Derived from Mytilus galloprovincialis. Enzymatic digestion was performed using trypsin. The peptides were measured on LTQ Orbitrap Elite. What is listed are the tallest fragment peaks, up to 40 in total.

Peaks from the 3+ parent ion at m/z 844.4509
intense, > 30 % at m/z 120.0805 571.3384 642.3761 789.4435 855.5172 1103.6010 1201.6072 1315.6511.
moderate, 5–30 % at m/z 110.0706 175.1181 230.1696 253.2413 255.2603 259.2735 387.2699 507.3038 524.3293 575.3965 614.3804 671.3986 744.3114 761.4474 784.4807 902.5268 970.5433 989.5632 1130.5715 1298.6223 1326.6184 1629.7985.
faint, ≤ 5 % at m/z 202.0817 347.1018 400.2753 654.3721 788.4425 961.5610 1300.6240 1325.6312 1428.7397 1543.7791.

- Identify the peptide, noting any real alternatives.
  [TMT6plex]-GLGNAFLSNINAC[Carbamidomethyl]DAIFHVIR
Confidence: 0.99

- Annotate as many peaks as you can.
  642.3761 b5, 789.4435 b6, 1315.6511 y11, 571.3384 b4, 120.0805 Imm-F, 1201.6072 y10, 1103.6010 b9, 855.5172 y7, 1130.5715 y9, 902.5268 b7, 970.5433 y8, 671.3986 y5, 614.3804 a5, 761.4474 a6, 989.5632 b8, 110.0706 Imm-H, 1298.6223 y11-NH3, 175.1181 y1, 784.4807 y6, 524.3293 y4, 507.3038 y4-NH3, 230.1696 cleaved tag, 1629.7985 y14, 387.2699 y3, 202.0817 internal-SN, 654.3721 y5-NH3, 347.1018 internal-AC[Carbamidomethyl]D, 400.2753 b2, 1428.7397 y12, 961.5610 a8, 1543.7791 b13-H2O